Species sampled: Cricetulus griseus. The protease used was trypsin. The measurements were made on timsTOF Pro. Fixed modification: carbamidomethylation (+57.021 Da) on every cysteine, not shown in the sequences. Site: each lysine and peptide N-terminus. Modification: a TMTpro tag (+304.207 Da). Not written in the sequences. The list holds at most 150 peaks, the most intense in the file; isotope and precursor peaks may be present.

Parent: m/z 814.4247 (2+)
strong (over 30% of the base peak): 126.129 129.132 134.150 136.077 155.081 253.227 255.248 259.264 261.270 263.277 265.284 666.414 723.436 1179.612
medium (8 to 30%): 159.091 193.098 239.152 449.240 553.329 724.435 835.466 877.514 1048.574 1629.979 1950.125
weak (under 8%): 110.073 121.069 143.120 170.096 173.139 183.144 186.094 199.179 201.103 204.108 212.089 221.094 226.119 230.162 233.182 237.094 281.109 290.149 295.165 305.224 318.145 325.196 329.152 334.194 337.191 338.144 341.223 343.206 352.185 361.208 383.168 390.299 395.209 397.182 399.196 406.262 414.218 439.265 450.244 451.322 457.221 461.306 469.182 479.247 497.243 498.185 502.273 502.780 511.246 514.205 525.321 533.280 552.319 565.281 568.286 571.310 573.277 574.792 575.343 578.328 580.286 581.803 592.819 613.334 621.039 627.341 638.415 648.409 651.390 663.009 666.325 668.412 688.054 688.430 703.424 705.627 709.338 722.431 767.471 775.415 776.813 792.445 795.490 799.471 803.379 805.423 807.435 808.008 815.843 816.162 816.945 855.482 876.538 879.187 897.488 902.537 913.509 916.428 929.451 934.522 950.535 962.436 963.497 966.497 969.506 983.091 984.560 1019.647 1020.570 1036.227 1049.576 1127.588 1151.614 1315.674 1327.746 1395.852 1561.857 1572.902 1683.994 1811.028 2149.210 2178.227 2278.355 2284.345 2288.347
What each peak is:
imm. Y	136.08
reporter ion	129.13
reporter ion	134.15
reporter ion	126.13
b3	666.41
b4	723.44
b9	1179.61
y4	449.24
b8	1048.57
b2	553.33
b4 iso1	724.44
b6	877.51
a3	638.42
b7	934.52
b8 iso1	1049.58
y4 iso1	450.24
b1	406.26
b11-H2O	1315.67
y5	580.29
internal PGY	318.15
a9	1151.61
parent-H2O++	805.42
y3	352.19
y2	295.17
y10	962.44
b3-H2O	648.41
Suggested sequence: TFIGPGGNMPGYL
Posterior probability: 0.99
Alternative assignments: none in contention
Formula: C69[13C]7H115N15[15N]2O20S
Bond coverage: 10 of 12
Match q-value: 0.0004
Source protein: Glycine--tRNA ligase (Gars1, A0A9J7JZ26)
Residues: 280-292
Protein's organism: Cricetulus griseus
Measured neutral mass: 1626.835 Da
Specificity: one end was not made by the enzyme
Order not shown by the fragments: P5-G6, Y12-L13